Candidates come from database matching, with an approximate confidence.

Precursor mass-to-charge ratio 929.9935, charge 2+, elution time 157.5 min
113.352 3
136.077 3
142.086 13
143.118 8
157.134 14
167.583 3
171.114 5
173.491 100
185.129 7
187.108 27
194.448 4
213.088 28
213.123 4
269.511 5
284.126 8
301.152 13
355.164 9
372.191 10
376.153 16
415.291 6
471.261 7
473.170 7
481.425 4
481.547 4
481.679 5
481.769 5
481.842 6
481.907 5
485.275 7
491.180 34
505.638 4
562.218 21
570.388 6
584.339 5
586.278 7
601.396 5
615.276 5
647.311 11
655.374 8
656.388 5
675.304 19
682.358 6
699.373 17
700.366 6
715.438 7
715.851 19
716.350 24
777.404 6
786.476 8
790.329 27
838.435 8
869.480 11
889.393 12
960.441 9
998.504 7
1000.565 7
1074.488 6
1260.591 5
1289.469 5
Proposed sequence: LAPDYDALDVANK[Carboxymethyl]IGII 0.40
Ions assigned:
415.291 y4
601.396 y5 +K[Carboxymethyl]
715.438 y6 +N
786.476 y7 +A
1000.565 y9 +DV
185.129 b2 +LA
675.304 b6
584.339 y11-NH3 2+
157.134 a2
647.311 a6
136.077 imm. Y

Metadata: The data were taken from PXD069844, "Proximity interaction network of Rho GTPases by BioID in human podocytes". The sample is from Homo sapiens. Sample details: material: immortalized podocytes, streptavidin pulldown; treatment: BioID bait Cdc42; genotype: wild type. Protein cleavage by trypsin. For these measurements the instrument was Orbitrap Fusion.